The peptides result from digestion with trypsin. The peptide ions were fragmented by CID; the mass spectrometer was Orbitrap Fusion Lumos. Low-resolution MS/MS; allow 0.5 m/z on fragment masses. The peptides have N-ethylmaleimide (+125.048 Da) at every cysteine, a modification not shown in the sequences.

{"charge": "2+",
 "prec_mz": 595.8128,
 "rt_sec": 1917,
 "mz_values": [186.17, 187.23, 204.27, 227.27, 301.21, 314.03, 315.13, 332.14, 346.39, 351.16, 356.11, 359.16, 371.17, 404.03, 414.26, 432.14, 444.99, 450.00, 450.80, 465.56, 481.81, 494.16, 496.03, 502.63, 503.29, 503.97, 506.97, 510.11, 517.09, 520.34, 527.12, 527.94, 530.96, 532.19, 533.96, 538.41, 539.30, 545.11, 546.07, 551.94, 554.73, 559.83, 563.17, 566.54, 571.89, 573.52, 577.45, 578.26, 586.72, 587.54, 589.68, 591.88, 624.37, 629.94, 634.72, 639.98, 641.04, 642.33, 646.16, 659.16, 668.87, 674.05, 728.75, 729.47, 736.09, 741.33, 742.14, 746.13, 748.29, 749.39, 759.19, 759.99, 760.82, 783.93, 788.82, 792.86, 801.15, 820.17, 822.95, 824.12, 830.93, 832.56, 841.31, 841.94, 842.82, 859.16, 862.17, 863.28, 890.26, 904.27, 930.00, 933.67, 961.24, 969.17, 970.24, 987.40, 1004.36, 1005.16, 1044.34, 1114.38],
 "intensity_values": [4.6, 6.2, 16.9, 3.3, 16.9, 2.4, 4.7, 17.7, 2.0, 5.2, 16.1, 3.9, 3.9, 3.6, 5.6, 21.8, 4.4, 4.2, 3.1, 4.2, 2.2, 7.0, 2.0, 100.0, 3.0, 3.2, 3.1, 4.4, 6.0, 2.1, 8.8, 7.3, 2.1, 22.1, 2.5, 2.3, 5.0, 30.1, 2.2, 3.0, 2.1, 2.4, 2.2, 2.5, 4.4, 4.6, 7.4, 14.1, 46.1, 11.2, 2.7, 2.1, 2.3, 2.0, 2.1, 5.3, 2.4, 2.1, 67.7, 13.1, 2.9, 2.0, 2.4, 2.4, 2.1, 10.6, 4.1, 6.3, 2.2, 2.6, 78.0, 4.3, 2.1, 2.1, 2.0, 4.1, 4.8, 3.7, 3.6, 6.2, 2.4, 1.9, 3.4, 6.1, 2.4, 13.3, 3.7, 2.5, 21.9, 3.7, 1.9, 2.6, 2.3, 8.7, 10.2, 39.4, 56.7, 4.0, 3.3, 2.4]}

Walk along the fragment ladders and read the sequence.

The neutral mass calculated from the precursor m/z 595.8128 and charge 2+ is 1189.611 Da.

The y ladder begins at 19.018 (water plus a proton) and is read from the C-terminus:
y2 204.27: +185.25 = a gap that may be A + N, or G + K/Q (this step gives no order)
y3 332.14: +127.87 = K/Q
y4 444.99: +112.85 = L/I
y5 532.19: +87.20 = S
y6 646.16: +113.97 = N
y7 759.19: +113.03 = L/I
y8 890.26: +131.07 = M
y9 1004.36: +114.10 = N
Difference between MH+ and the last y ion: 186.26 = a gap that may be W, or A + D, or E + G, or S + V (this step gives no order)

b ladder from the N-terminus, baseline proton = 1.007:
b 301.21: +300.20 = a gap that may be H + Y, or N + W (this step gives no order)
b 432.14: +130.93 = M
b 545.11: +112.97 = L/I
b 659.16: +114.05 = N
b 746.13: +86.97 = S
b 859.16: +113.03 = L/I
b 987.40: +128.24 = K/Q
b 1044.34: +56.94 = G
From the end of the b ladder to the whole peptide (MH+, less water): 128.27 = K/Q

Putting the steps together: <186.26>NMLNSL(K/Q)G(K/Q). This is not a full sequence. Any L could be I.

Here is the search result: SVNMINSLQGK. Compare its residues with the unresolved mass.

186.26: SV, 186.100 by calculation
Calculated mass 1189.613 Da; observed 1189.611 Da.

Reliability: near certain
Interpreted peaks: 204.27: y2, 332.14: y3, 444.99: y4, 532.19: y5, 646.16: y6, 759.19: y7, 890.26: y8, 1004.36: y9, 502.63: y9 2+, 301.21: b3, 432.14: b4, 545.11: b5, 659.16: b6, 746.13: b7, 859.16: b8, 987.40: b9, 1044.34: b10, 314.03: y3-H2O, 741.33: y7-H2O, 527.12: b5-H2O, 841.31: b8-H2O, 969.17: b9-H2O, 970.24: b9-NH3, 404.03: a4, 586.72: prec-H2O 2+, 546.07: b5 isotope, 742.14: y7-H2O isotope, 759.99: y7 isotope